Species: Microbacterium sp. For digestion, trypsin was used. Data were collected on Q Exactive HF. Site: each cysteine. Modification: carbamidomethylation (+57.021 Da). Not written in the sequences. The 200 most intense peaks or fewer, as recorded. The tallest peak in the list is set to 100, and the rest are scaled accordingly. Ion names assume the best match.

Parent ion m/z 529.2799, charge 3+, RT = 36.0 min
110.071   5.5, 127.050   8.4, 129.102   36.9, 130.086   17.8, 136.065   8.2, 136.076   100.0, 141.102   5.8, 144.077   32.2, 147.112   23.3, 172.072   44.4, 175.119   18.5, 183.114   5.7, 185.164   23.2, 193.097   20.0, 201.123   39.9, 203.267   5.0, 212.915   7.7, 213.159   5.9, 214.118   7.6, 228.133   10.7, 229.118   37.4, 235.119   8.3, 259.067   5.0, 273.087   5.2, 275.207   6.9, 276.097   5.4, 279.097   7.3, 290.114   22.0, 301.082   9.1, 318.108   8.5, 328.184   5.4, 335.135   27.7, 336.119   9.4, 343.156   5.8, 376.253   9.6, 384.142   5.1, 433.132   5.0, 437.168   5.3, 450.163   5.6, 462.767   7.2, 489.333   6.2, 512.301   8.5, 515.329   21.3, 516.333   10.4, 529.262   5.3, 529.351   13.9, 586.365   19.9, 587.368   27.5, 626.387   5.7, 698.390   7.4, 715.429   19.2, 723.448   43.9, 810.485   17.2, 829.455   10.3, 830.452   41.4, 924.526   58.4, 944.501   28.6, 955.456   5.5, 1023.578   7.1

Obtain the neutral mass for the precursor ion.
1584.818 Da, the result of (m/z minus 1.00728) times 3.

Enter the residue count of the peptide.
Length: 14 residues.

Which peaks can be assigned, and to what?
147.11  y1
275.21  y2
376.25  y3
489.33  y4
626.39  y5
723.45  y6
810.49  y7
924.53  y8
462.77  y8(2+)
1023.58  y9
512.30  y9(2+)
172.07  b2
335.14  b3
450.16  b4
129.10  y1-H2O
130.09  y1-NH3
318.11  b3-NH3
433.13  b4-NH3
144.08  a2
185.16  internal-LV-CO
201.12  internal-DL-CO
213.16  internal-LV
214.12  internal-VN
229.12  internal-DL
235.12  internal-PH
279.10  internal-YD
328.18  internal-DLV
336.12  internal-GYD
110.07  H immonium
136.08  Y immonium

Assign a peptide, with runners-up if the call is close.
NGYDLVNSPHITKK
Confidence in the match: 0.90
Other contenders: none close